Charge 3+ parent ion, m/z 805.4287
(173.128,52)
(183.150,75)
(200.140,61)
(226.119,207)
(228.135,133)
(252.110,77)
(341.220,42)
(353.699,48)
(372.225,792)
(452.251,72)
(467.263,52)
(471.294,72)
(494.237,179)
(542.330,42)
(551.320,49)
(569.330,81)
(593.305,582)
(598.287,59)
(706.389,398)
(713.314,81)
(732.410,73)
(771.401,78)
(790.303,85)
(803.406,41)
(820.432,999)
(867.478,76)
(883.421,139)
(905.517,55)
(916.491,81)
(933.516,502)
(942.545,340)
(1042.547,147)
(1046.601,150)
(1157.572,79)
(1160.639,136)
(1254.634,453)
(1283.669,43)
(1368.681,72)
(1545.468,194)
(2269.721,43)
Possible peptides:
  HNLEVINILNPDGTLNDAVPQK (0.99)
Modifications: none
Formula: C105H172N30O35
Theoretical neutral mass: 2413.2601 Da
Precursor error: +1.7 ppm
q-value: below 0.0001
From protein: Valine--tRNA ligase (valS, A0A0B7H1N8)
Observed mass: 2413.264 Da
Order not shown by the fragments: H1-N2, L3-E4, G13-L15, N16-D17, P20-K22
Marked peaks:
mz,ion
372.225,y3
471.294,y4
542.330,y5
771.401,y7
1042.547,y10
1157.572,y11
1254.634,y12
1368.681,y13
252.110,b2
494.237,b4
593.305,b5
706.389,b6
353.699,b6^2
820.432,b7
933.516,b8
467.263,b8^2
1046.601,b9
1160.639,b10
803.406,b7-NH3
916.491,b8-NH3
905.517,a8
200.140,int NL-CO
226.119,int PQ
228.135,int NL
341.220,int INI
598.287,int PDGTLN

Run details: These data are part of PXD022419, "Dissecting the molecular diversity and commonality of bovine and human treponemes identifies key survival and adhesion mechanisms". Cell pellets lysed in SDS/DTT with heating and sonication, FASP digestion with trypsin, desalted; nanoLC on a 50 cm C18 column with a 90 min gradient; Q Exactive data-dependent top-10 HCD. Experimental condition: organism: Treponema phagedenis; material: cell pellet. Digestion protease: trypsin. For these measurements the instrument was Q Exactive.